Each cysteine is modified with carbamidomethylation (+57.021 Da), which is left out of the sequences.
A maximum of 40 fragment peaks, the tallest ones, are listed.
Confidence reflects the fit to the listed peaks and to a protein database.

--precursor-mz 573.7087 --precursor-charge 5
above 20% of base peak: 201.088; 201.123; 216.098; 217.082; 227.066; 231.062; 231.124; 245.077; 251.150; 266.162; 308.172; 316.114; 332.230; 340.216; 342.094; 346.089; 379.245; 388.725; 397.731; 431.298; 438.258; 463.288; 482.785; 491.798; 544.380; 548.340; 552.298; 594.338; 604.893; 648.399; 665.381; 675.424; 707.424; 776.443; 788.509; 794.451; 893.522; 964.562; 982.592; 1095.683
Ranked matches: {"KHISQISVAEDDDESLLGHVM(ox)IVGKK": "likely", "KHISQISVAEDDDESLLGH(ox)VMIVGKK": "unlikely"}
Too few site-determining ions to place the modification firmly.
Neutral mass: 2863.507 Da
Fragment matches (first sequence):
m/z 332.230: y3
m/z 308.172: LGH internal
m/z 431.298: y4
m/z 893.522: b8
m/z 594.338: b5
m/z 707.424: b6
m/z 794.451: b7
m/z 379.245: b3
m/z 964.562: b9
m/z 316.114: AED internal
m/z 397.731: b7^2
m/z 266.162: b2
m/z 544.380: y5
m/z 776.443: b7-H2O
m/z 482.785: b9^2
m/z 438.258: b8-H2O^2
m/z 388.725: b7-H2O^2
m/z 346.089: DDD internal

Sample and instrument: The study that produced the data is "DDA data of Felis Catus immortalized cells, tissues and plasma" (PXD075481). The origin of the sample is Felis catus. Resource study building a PeptideAtlas of the domestic cat proteome from immortalized feline cell lines, several tissues and serum using DDA proteomics. Tissues come from a single healthy cat, acquired as technical replicate runs; the aim is identification coverage, not comparison between groups. Conditions of this sample: material: brain tissue; health: healthy. The protease here was trypsin. Fragment spectra were generated by HCD and measured on Q Exactive HF.